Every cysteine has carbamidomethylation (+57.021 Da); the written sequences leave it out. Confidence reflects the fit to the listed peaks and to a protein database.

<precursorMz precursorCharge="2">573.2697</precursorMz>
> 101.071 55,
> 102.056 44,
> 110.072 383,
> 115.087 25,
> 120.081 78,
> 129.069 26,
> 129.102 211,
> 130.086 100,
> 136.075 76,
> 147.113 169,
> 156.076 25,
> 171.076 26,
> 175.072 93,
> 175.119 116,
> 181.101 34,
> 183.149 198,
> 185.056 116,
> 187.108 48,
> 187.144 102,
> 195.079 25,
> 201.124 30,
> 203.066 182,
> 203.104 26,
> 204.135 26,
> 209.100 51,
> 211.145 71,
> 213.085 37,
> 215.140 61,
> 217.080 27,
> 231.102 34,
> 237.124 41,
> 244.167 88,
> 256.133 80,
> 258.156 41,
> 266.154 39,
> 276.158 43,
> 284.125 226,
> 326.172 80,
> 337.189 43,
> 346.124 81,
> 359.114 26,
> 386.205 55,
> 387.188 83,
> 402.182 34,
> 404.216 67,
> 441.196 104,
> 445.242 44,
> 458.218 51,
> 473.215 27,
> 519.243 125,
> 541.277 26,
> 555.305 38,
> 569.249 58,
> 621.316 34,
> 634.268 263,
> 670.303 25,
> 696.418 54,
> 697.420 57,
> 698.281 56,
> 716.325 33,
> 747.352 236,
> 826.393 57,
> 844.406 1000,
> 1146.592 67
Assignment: DSVPLDDQEK
Match probability: 0.99
Lower-ranked matches: none close
Formula: C47H76N12O21
Theoretical neutral mass: 1144.5248 Da
Cleavages seen: 8 of 9
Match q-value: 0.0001
From protein: GPI-anchor transamidase component PIGS (Pigs, Q5XI31)
Location: 72-81
Taxon: Rattus norvegicus
Precursor neutral mass: 1144.525 Da
Annotation:
101.071,imm. Q
102.056,imm. E
129.102,y1-H2O
130.086,y1-NH3
147.113,y1
175.072,a2
183.149,internal PL-CO
185.056,b2-H2O
187.108,internal SV
203.066,b2
211.145,internal PL
276.158,y2
284.125,b3-H2O
326.172,internal PLD
386.205,y3-H2O
387.188,y3-NH3
404.216,y3
441.196,internal PLDD
519.243,y4
634.268,y5
747.352,y6
826.393,y7-H2O
844.406,y7

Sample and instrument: Sample organism: Rattus norvegicus. Recorded for this sample: material: primary hippocampal neurons, immunoprecipitate; time: 10 days in vitro. The digest was prepared with trypsin. The spectra were recorded on Q Exactive HF-X. Fragments with a clear isotope pattern were recalculated as singly charged ions.